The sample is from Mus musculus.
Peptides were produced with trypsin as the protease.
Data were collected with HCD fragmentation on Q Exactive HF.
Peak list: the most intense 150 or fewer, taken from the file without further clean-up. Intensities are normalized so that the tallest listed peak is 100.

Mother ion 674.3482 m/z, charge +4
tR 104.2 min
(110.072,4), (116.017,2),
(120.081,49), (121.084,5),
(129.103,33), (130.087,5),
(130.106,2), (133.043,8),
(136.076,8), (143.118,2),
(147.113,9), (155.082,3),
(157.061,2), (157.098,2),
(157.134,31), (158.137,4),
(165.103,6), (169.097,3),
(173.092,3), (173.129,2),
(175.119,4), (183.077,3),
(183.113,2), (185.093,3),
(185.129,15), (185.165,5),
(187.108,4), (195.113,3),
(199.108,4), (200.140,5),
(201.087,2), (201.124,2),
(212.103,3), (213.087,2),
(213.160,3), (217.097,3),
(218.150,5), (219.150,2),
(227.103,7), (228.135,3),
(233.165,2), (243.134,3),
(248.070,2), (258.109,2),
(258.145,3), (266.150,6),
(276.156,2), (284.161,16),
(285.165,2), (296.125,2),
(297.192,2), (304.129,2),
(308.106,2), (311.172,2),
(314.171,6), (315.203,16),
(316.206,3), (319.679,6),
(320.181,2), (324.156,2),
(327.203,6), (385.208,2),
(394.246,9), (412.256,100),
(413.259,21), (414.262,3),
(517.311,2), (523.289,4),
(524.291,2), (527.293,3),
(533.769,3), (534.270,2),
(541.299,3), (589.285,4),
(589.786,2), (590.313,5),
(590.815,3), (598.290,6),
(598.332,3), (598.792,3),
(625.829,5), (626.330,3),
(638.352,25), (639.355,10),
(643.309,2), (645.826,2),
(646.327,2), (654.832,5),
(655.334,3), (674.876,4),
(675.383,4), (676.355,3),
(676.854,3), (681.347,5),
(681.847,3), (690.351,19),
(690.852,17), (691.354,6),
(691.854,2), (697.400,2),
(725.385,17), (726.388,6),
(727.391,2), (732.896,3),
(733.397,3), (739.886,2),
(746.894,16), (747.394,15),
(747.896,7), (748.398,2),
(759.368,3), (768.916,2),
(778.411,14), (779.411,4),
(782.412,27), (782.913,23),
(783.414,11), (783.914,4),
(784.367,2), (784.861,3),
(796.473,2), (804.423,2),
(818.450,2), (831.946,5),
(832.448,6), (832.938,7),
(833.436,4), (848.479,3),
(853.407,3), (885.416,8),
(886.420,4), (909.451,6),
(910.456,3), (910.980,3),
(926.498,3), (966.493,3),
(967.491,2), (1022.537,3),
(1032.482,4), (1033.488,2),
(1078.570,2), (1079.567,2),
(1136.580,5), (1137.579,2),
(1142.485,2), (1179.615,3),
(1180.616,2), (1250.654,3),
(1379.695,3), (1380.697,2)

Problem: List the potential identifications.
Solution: ALEATTEHIRQELAVFC(+57.02)SPEPPAK, probability 0.99

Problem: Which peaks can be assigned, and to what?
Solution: 110.072: H immonium | 120.081: F immonium | 121.084: F immonium iso1 | 129.103: y1-H2O | 130.087: y1-NH3 | 130.106: y1-H2O iso1 | 133.043: C(cam) immonium | 147.113: y1 | 155.082: internal AT-H2O | 157.098: internal SP-CO | 157.134: a2 | 158.137: a2 iso1 | 169.097: internal PA | 173.092: internal AT | 183.077: internal EA-H2O | 185.093: internal SP | 185.129: b2 | 195.113: internal PP | 199.108: internal PE-CO | 200.140: y2-H2O | 201.087: internal EA | 201.124: y2-NH3 | 218.150: y2 | 227.103: internal PE | 243.134: internal LE | 248.070: internal C(+57.02)S | 258.109: internal QE | 266.150: internal PPA | 297.192: y3-H2O | 308.106: internal FC(+57.02) | 314.171: b3 | 315.203: y3 | 316.206: y3 iso1 | 319.679: y6²⁺ | 320.181: y6²⁺ iso1 | 324.156: internal PEP | 385.208: b4 | 394.246: y4-H2O | 412.256: y4 | 413.259: y4 iso1 | 414.262: y4 iso2 | 523.289: y5-H2O | 524.291: y5-H2O iso1 | 527.293: internal IRQE | 541.299: y5 | 625.829: b11²⁺ | 626.330: b11²⁺ iso1 | 638.352: y6 | 639.355: y6 iso1 | 681.347: b12-H2O²⁺ | 681.847: b12-H2O²⁺ iso1 | 690.351: b12²⁺ | 690.852: b12²⁺ iso1 | 691.354: b12²⁺ iso2 | 691.854: b12²⁺ iso3 | 725.385: y7 | 726.388: y7 iso1 | 727.391: y7 iso2 | 746.894: b13²⁺ | 747.394: b13²⁺ iso1 | 747.896: b13²⁺ iso2 | 748.398: b13²⁺ iso3 | 782.412: b14²⁺ | 782.913: b14²⁺ iso1 | 783.414: b14²⁺ iso2 | 783.914: b14²⁺ iso3 | 831.946: b15²⁺ | 832.448: b15²⁺ iso1 | 853.407: b8 | 885.416: y8 | 886.420: y8 iso1 | 966.493: b9 | 967.491: b9 iso1 | 1032.482: y9 | 1033.488: y9 iso1 | 1250.654: b11 | 1379.695: b12 | 1380.697: b12 iso1

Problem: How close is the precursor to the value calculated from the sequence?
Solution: That is an error of +5.7 ppm, since the calculated m/z is 674.3444.

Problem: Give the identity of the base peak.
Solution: Peak m/z 412.256 -> y4: the last 4 residues (PPAK), charge 1+.

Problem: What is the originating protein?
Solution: Talin-1 (Tln1, P26039), residues 2145 to 2168.

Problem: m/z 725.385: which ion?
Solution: m/z 725.385 is y7: the last 7 residues (SPEPPAK), charge 1+.